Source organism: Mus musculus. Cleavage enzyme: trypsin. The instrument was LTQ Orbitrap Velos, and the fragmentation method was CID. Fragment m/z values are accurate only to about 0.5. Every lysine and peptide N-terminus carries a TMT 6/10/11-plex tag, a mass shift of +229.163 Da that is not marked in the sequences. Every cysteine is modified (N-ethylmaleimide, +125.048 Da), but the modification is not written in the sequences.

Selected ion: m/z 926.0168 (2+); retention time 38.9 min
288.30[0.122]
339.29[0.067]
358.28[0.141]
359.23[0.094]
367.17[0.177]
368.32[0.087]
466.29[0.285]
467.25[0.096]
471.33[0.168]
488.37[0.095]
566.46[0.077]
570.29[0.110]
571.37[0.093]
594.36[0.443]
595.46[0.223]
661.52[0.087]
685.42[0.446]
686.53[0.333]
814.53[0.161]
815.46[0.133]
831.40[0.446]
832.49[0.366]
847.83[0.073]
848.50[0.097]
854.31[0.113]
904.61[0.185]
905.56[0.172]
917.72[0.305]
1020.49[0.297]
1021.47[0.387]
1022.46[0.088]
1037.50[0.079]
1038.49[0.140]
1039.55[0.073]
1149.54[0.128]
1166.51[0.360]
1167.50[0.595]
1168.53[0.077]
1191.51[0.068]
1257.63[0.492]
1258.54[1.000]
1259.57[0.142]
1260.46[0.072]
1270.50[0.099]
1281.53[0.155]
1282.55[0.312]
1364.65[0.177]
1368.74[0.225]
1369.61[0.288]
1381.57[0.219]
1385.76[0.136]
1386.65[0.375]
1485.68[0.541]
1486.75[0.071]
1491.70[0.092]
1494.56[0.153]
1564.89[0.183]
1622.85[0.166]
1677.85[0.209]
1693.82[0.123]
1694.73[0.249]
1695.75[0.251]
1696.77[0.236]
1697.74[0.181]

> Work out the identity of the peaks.
y2 = 288.30; a1 = 339.29; b1 = 367.17; b2 = 466.29; b2 iso1 = 467.25; y4 = 488.37; a3 = 566.46; b3 = 594.36; b3 iso1 = 595.46; y7 = 831.40; b7 = 1020.49; y11 = 1257.63; y12-NH3 = 1368.74; y12 = 1385.76

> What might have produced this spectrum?
HVQPTLDLTEAELR
Reliability: near certain, 99%
Could also be: none close

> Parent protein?
Chondroitin sulfate proteoglycan 4 (Cspg4, Q8VHY0), residues 452 to 465.